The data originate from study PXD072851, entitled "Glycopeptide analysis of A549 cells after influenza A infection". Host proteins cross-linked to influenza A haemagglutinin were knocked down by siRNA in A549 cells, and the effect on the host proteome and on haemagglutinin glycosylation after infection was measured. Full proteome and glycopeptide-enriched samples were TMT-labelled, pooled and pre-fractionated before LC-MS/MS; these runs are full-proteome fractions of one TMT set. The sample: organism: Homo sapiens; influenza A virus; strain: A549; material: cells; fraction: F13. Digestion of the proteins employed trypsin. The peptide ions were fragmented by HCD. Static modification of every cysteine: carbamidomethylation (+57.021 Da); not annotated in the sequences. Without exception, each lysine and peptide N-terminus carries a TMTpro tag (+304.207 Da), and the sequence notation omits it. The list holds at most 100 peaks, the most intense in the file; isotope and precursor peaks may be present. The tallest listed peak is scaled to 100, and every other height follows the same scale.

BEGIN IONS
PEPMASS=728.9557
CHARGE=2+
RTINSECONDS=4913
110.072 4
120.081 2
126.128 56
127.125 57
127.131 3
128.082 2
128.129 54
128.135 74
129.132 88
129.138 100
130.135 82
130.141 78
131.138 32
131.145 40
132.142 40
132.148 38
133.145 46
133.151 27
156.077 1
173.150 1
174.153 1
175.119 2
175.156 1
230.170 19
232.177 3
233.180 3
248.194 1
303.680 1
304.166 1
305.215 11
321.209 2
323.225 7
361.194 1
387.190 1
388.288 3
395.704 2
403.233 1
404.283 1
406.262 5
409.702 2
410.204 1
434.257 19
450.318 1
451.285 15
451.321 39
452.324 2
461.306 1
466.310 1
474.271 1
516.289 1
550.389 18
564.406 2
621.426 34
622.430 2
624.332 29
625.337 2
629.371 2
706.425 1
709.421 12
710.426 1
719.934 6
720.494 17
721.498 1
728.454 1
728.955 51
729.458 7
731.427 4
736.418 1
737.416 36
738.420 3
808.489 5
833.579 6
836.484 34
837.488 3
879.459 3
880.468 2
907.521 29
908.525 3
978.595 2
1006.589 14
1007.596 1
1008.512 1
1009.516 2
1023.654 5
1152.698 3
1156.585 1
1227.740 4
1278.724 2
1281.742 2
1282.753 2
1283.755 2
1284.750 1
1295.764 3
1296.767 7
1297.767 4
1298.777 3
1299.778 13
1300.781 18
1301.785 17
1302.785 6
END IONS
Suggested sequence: EW[Trp->Kynurenin]LVAVK, probability 0.90
Chemical formula: C56[13C]14H115N11[15N]4O17
Theoretical neutral mass: 1455.8946 Da
Precursor mass error: +1.5 ppm
Matched intensity: 86%
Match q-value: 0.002
Neutral mass: 1455.897 Da
Labelled peaks:
ion	m/z
y1	451.321
y2	550.389
y3	621.426
y4	720.494
y5	833.579
y6	1023.654
b1	434.257
b2	624.332
b3	737.416
b4	836.484
b5	907.521
b6	1006.589
a1	406.262
a3	709.421
a4	808.489
a6	978.595
parent++	728.955
int W[Trp->Kynurenin]L	304.166
int W[Trp->Kynurenin]LV	403.233
int W[Trp->Kynurenin]LVA	474.271
tag ion	305.215
tag reporter	126.128
tag reporter	127.125
tag reporter	127.131
tag reporter	128.129
tag reporter	128.135
tag reporter	129.132
tag reporter	129.138
tag reporter	130.135
tag reporter	130.141
tag reporter	131.138
tag reporter	131.145
tag reporter	132.142
tag reporter	132.148
tag reporter	133.145
tag reporter	133.151
y1 iso1	452.324
y3 iso1	622.430
b2 iso1	625.337
a3 iso1	710.426
y4 iso1	721.498
parent++ iso1	729.458
b3 iso1	738.420
b4 iso1	837.488
b5 iso1	908.525
b6 iso1	1007.596